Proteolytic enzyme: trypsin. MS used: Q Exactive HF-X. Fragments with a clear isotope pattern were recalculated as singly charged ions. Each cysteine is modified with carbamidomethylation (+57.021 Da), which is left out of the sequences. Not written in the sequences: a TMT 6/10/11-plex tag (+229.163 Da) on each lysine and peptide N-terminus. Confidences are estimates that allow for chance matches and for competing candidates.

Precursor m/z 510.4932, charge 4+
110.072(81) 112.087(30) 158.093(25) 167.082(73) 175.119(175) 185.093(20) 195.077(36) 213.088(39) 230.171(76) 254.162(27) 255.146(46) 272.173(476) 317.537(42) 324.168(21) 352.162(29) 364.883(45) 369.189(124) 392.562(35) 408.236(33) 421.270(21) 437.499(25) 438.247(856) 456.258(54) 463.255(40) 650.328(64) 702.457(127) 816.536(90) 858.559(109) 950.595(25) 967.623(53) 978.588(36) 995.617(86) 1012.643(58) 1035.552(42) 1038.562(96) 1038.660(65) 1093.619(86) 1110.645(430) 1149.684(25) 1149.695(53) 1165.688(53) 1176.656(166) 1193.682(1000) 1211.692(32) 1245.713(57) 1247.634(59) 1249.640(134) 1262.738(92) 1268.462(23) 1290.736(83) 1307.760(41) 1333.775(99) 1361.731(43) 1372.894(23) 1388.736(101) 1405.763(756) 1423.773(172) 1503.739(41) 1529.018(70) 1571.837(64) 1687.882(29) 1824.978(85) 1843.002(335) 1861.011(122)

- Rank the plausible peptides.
  KDRHDT(ph)PDPS(ph)PR, high, 99%

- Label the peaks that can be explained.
  Imm-H at 110.07, Imm-R-NH3 at 112.09, y1-NH3 at 158.09, y1 at 175.12, int(PD-CO) at 185.09, int(PD) at 213.09, tag ion at 230.17, y2-H2O at 254.16, y2-NH3 at 255.15, y2 at 272.17, b3-NH3(2+) at 421.27, y4-H3PO4 at 438.25, y6-H3PO4 at 650.33, b2 at 702.46, b3 at 858.56, a4 at 967.62, b4-NH3 at 978.59, b4 at 995.62, b5-NH3 at 1093.62, b5 at 1110.65, b6-H3PO4 at 1193.68, b7-H3PO4 at 1290.74, b8-H3PO4 at 1405.76, b8 at 1503.74

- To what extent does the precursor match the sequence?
  We calculate m/z 510.4933, so the error is -0.2 ppm.

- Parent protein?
  BUD13 homolog (BUD13, Q9BRD0), residues 142 to 153.